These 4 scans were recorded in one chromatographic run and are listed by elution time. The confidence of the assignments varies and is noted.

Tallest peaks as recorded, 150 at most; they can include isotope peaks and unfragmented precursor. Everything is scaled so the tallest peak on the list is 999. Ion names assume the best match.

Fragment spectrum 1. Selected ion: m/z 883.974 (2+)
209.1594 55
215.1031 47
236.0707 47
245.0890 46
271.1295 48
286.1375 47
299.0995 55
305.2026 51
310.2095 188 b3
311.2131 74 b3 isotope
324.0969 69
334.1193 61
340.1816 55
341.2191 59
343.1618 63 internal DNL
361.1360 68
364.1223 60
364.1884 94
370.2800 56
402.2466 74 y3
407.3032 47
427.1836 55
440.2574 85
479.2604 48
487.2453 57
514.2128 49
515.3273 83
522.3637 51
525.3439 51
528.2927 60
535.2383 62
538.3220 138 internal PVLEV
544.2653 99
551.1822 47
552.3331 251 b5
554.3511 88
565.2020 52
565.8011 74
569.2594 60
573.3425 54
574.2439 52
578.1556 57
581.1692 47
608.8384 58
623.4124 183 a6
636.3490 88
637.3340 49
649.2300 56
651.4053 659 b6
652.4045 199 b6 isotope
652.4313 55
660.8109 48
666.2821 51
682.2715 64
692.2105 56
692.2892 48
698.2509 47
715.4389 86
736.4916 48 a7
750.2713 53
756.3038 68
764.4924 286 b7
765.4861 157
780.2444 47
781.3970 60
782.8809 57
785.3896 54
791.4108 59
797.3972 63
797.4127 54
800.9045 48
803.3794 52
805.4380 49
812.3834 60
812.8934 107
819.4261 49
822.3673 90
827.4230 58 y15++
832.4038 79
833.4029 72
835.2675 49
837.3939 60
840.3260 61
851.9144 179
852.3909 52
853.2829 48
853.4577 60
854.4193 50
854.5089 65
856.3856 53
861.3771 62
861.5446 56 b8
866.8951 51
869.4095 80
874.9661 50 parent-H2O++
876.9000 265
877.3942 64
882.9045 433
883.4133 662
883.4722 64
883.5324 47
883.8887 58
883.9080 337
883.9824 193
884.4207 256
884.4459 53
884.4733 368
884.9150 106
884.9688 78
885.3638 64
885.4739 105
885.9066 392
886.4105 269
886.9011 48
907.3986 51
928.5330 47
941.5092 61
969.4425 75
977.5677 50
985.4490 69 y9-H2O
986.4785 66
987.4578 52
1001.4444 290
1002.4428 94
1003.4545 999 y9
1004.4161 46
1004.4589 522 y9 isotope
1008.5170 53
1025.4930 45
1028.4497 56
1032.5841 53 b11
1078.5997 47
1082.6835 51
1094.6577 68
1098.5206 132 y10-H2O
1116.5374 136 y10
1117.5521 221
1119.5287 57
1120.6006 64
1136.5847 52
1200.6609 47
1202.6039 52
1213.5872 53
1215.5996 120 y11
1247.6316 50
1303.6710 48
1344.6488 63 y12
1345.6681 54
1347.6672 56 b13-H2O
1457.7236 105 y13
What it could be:
  LPVLEVLPGGGW[Dioxidation]DNLR | 0.80

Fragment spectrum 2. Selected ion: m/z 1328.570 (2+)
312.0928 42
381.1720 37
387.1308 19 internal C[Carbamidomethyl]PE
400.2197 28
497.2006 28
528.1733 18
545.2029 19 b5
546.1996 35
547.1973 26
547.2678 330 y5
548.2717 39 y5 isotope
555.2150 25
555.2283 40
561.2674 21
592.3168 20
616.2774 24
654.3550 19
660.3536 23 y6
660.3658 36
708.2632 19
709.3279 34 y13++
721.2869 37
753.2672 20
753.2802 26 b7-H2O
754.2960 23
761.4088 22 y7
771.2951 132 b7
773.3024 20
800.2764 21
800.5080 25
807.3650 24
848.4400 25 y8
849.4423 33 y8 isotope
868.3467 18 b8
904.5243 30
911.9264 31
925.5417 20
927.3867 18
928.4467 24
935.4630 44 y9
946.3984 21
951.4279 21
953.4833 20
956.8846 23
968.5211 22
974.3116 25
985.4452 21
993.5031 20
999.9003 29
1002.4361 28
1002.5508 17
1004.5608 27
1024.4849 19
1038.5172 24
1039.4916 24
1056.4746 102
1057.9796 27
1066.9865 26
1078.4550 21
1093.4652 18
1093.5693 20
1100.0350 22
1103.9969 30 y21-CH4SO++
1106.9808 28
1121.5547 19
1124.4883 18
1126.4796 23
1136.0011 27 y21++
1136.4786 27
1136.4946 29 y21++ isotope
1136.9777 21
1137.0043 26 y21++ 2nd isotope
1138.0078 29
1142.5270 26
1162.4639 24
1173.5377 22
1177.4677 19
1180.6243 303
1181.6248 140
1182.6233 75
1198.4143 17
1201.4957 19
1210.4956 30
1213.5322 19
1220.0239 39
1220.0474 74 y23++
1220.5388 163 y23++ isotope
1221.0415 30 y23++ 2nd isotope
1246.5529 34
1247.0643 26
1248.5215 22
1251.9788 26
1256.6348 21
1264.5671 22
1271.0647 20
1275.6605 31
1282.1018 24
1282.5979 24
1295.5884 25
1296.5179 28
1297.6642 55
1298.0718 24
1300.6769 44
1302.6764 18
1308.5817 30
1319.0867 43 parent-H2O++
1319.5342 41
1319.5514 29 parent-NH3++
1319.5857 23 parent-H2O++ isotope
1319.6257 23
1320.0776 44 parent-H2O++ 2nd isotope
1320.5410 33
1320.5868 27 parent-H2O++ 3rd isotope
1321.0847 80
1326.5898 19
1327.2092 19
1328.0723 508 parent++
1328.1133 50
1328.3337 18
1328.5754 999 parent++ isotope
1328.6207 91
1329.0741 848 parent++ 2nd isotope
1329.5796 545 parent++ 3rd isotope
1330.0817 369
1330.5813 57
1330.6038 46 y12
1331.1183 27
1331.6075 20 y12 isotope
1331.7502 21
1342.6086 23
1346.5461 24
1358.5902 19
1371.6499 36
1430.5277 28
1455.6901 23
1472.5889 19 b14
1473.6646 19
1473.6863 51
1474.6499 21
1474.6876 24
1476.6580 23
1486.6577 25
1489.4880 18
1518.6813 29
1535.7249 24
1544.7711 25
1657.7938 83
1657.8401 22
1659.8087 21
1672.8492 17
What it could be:
  DTPAC[Carbamidomethyl]PEPGPTDSFM[Oxidation]TSSTIPESSK with an M+1 precursor | 0.85
  DTPAC[Carbamidomethyl]PEP[Oxidation]GPTDSFMTSSTIPESSK with an M+1 precursor | 0.05
Localization is not certain.
Calculated mass: 2654.1364 Da | Cleavages seen: 13 of 24 | Stretches of unproven order: D1-T2, P3-A4, P6-E7, G9-D12, M15-T16, P21-K25

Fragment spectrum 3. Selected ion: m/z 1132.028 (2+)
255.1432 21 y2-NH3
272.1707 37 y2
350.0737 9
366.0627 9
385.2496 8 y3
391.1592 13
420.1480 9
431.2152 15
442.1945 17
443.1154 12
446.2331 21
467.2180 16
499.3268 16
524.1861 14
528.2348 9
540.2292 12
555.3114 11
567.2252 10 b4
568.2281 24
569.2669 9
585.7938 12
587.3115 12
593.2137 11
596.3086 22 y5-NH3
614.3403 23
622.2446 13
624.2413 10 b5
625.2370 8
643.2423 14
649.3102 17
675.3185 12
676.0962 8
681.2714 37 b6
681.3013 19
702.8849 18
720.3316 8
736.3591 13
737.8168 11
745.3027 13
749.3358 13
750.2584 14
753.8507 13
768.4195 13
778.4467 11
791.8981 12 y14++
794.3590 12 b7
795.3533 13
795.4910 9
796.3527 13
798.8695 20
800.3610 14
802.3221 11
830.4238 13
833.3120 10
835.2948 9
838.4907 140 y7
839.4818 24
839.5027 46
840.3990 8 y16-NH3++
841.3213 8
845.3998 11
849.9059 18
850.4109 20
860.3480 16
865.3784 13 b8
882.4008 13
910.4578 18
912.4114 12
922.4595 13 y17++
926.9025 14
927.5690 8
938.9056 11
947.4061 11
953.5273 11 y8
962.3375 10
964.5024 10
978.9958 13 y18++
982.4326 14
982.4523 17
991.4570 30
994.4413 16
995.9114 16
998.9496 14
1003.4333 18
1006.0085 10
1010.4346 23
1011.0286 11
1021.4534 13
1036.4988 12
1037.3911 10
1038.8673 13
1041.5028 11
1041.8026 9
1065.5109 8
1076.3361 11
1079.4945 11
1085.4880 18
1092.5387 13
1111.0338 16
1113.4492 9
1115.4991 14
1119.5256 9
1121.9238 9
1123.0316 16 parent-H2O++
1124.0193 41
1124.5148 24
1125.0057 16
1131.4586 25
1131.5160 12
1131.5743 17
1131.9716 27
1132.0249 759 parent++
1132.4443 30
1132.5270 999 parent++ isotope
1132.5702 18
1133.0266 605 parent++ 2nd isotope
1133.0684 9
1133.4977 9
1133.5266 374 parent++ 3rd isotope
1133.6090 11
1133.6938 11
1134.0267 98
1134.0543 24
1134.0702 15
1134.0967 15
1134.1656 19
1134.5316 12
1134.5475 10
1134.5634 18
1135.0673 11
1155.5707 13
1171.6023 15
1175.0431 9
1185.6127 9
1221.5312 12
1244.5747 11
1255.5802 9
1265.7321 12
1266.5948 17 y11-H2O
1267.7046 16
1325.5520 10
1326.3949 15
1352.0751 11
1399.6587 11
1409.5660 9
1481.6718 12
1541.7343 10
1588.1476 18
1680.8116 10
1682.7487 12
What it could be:
  C[Pyro-carbamidomethyl]YLFGGLANDSEDPKNNIPR | 0.75

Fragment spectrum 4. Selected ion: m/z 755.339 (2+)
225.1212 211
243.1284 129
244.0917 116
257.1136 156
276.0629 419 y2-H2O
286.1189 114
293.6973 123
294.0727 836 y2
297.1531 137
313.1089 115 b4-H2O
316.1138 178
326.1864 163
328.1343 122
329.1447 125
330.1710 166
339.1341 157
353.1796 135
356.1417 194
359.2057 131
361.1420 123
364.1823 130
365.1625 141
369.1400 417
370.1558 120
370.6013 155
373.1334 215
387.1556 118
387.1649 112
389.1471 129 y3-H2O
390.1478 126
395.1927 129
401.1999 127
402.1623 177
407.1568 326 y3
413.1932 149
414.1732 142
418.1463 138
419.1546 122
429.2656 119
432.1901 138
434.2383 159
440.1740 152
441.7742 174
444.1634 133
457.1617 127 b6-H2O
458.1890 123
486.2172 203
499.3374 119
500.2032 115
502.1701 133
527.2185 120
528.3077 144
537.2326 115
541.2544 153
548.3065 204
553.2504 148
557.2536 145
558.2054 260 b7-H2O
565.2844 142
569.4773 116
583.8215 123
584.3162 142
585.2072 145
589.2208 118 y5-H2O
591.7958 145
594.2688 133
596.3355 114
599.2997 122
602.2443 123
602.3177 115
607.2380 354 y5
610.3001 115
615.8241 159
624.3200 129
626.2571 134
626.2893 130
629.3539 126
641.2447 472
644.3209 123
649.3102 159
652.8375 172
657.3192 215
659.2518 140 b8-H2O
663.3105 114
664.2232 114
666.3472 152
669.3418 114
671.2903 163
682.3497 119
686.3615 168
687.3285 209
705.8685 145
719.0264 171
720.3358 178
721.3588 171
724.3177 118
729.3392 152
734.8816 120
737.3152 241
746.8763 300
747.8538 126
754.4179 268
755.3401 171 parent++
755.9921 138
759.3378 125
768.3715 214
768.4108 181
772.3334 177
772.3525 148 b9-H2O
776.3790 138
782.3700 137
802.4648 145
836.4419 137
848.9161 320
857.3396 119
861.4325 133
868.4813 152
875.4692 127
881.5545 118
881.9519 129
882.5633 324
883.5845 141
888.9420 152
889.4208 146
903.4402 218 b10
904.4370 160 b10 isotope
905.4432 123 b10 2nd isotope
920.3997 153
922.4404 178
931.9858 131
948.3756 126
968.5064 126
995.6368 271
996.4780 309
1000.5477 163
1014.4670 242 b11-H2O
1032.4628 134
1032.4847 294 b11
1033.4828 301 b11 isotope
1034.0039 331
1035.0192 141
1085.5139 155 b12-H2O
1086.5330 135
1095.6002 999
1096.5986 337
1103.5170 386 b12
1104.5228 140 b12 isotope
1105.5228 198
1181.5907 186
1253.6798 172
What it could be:
  DGSASGTTLLEALDC[Carbamidomethyl] | 0.80

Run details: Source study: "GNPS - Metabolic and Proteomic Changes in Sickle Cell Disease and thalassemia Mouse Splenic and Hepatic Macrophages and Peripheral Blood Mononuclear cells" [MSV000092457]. Sample origin: Mus musculus. Digest: trypsin. Instrument for these spectra: timsTOF Pro 2.